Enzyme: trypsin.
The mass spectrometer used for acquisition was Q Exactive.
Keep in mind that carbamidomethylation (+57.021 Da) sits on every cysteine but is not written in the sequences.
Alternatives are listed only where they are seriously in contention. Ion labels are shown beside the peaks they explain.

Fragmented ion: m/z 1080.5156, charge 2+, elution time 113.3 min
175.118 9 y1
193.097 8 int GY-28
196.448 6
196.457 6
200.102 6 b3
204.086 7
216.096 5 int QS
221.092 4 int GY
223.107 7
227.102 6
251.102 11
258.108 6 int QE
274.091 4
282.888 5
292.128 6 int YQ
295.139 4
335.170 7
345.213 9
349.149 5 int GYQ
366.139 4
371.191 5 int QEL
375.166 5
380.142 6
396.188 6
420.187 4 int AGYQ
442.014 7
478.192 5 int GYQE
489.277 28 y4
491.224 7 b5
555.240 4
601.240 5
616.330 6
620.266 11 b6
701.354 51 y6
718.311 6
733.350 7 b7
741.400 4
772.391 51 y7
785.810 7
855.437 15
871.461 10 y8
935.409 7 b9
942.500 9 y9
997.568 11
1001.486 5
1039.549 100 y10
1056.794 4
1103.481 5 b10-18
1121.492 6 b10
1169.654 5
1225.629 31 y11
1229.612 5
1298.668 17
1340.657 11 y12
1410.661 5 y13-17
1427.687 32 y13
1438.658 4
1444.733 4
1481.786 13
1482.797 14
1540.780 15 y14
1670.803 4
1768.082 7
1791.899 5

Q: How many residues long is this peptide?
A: A total of 20 residues.

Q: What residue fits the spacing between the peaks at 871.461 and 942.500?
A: Difference 71.039, in line with alanine (A) (residue mass 71.037).

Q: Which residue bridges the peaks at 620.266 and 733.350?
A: The distance between the peaks is 113.084, which fits the residue mass of leucine or isoleucine (L/I), 113.084.

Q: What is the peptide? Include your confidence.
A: AAGYQELSDWPAVAPDQSVR (confidence 90%)